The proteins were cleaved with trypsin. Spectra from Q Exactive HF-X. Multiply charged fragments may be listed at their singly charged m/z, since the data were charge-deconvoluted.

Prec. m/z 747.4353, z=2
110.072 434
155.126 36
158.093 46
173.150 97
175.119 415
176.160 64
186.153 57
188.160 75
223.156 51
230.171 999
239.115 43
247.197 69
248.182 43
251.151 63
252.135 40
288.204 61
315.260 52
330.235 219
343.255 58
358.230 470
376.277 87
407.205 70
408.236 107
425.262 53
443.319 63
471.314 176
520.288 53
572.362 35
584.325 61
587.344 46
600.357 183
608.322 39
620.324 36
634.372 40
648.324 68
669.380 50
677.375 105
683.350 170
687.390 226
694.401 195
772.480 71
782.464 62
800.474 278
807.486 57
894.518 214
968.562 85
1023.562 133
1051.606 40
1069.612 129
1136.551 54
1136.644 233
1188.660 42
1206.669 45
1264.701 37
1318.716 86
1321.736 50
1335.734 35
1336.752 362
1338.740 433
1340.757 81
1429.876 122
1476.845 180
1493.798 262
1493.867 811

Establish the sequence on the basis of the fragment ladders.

The precursor ion at m/z 747.4353 carries charge 2+, so its neutral mass is 1492.856 Da.

y series, C-terminal end first, starting from the mass of water plus a proton (19.018):
y1 175.119: +156.101 = R
y2 288.204: +113.085 = L/I
y3 425.262: +137.058 = H
y 694.401: +269.139 = residues left unassigned
y 807.486: +113.085 = L/I
y 894.518: +87.032 = S
y 1023.562: +129.044 = E
y 1136.644: +113.082 = L/I
What remains between the final y ion and the whole peptide (MH+)? 357.22 = Q with the terminal +229.16

b ladder as read from the N-terminus, with a proton (1.007) as the base:
b1 358.230: +357.223 = Q with the terminal +229.16
b2 471.314: +113.084 = L/I
b3 600.357: +129.043 = E
b4 687.390: +87.033 = S
b5 800.474: +113.084 = L/I
b7 968.562: +168.088 = perhaps A + P (order unknown)
b8 1069.612: +101.050 = T
b9 1206.669: +137.057 = H
From the final b ion to the full peptide (MH+, water subtracted): 269.18 = perhaps L/I + R (order unknown)

Putting the steps together: [TMT6plex]-QLESL<168.088>THLR. This is not a full sequence. L stands for leucine or isoleucine, which have the same mass.

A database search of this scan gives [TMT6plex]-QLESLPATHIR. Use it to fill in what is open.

The gap of 168.088 is PA, calculated 168.090.
The whole peptide comes to 1492.856 Da, against 1492.856 measured.

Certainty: 99%
Peaks accounted for: Imm-H = 110.072, y1-NH3 = 158.093, y1 = 175.119, int HI-CO = 223.156, whole tag = 230.171, int TH = 239.115, int HI = 251.151, y2 = 288.204, a1 = 330.235, b1 = 358.230, int PATH = 407.205, y3-NH3 = 408.236, y3 = 425.262, a2 = 443.319, b2 = 471.314, int PATHI = 520.288, a3 = 572.362, b3 = 600.357, b4-H2O = 669.380, y6-NH3 = 677.375, b4 = 687.390, y6 = 694.401, a5 = 772.480, b5-H2O = 782.464, b5 = 800.474, y7 = 807.486, y8 = 894.518, b7 = 968.562, y9 = 1023.562, b8-H2O = 1051.606, b8 = 1069.612, y10 = 1136.644, b9-H2O = 1188.660, b9 = 1206.669, parent = 1493.867